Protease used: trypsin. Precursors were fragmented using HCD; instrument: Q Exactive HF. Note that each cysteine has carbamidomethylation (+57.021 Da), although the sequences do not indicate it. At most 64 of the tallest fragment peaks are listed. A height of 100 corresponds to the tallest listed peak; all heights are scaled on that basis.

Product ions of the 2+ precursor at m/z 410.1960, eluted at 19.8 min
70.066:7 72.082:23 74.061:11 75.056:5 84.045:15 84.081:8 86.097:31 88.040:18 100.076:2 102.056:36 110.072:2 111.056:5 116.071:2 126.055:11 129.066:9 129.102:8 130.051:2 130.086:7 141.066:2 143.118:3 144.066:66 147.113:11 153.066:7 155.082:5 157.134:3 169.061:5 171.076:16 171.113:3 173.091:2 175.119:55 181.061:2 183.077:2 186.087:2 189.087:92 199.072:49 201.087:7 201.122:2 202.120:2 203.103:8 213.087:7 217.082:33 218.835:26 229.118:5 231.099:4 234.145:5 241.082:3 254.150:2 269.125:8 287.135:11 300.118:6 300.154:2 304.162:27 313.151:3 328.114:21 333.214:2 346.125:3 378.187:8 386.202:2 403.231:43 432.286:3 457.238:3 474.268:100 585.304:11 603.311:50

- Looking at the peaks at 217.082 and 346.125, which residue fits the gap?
  The residue matching the gap of 129.043 is glutamate (E), residue mass 129.043.

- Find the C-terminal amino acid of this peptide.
  Arginine, i.e. R.

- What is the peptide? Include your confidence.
    DTEAVER, probability 0.98

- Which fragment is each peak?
  72.082 Imm-V | 74.061 Imm-T | 84.045 Imm-E-H2O | 88.040 a1 | 102.056 Imm-E | 143.118 internal-AV-CO | 171.113 internal-AV | 173.091 internal-EA-CO | 175.119 y1 | 183.077 internal-EA-H2O | 189.087 a2 | 199.072 b2-H2O | 201.087 internal-EA | 201.122 internal-VE-CO | 203.103 internal-TE-CO | 213.087 internal-TE-H2O | 217.082 b2 | 229.118 internal-VE | 231.099 internal-TE | 287.135 y2-NH3 | 300.154 internal-EAV | 304.162 y2 | 328.114 b3-H2O | 346.125 b3 | 386.202 y3-NH3 | 403.231 y3 | 457.238 y4-NH3 | 474.268 y4 | 585.304 y5-H2O | 603.311 y5

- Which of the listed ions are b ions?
  b2 and b3.

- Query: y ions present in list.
  y1, y2, y3, y4 and y5.